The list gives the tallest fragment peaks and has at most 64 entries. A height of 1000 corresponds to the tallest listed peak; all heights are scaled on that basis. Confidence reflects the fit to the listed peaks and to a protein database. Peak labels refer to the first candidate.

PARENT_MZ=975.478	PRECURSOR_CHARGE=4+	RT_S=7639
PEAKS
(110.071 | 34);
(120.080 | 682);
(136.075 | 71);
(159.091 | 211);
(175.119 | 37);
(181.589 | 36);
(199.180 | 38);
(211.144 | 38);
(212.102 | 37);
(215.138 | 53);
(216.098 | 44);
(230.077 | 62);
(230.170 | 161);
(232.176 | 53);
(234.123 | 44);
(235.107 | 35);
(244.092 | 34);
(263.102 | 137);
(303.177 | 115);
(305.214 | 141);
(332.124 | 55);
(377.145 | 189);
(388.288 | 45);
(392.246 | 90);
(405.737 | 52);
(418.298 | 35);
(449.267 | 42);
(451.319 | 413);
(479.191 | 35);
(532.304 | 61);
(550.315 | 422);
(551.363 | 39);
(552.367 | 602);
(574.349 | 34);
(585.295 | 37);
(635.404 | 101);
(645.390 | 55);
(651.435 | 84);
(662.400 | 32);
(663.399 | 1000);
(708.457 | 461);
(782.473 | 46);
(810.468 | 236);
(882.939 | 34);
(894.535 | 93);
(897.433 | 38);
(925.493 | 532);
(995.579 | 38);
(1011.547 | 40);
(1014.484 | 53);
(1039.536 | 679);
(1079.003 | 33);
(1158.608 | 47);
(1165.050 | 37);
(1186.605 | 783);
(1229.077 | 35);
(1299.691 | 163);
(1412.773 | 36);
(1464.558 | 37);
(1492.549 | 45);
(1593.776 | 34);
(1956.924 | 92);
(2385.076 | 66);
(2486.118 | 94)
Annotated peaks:
| m/z | ion |
|---|---|
| 120.080 | Imm-F |
| 136.075 | Imm-Y |
| 159.091 | Imm-W |
| 215.138 | int. TI |
| 216.098 | int. TN |
| 230.077 | int. DN |
| 235.107 | int. AY |
| 263.102 | int. FD |
| 305.214 | tag ion |
| 377.145 | int. FDN |
| 392.246 | b1 |
| 449.267 | b2 |
| 451.319 | y1 |
| 532.304 | b3-H2O |
| 550.315 | b3 |
| 552.367 | y2 |
| 635.404 | a4 |
| 645.390 | b4-H2O |
| 651.435 | y3 |
| 663.399 | b4 |
| 708.457 | y4 |
| 782.473 | a5 |
| 810.468 | b5 |
| 894.535 | y5 |
| 897.433 | y13 2+ |
| 925.493 | b6 |
| 995.579 | y6 |
| 1011.547 | a7 |
| 1014.484 | y15 2+ |
| 1039.536 | b7 |
| 1079.003 | y16 2+ |
| 1158.608 | a8 |
| 1186.605 | b8 |
| 1299.691 | b9 |
| 1412.773 | b10 |
| 1593.776 | y11 |
| 1956.924 | y14 |
Proposed peptide: [TMTpro]-SGTIFDNFLITNDEAYAEEFGNETWGVTK[TMTpro] and a sodium ion in place of a proton (+21.982 Da), position not fixed by the fragments (0.90)
Protein match: Calreticulin (Calr, P14211)
Protein's organism: Mus musculus
Precursor neutral mass: 3897.883 Da

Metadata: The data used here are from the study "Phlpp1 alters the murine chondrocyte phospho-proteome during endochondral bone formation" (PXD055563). Species: Mus musculus. Recorded for this sample: material: chondrocytes; extract: total protein (unenriched); fraction: 06. Proteins were digested with trypsin. Instrument of acquisition: Orbitrap Fusion Lumos.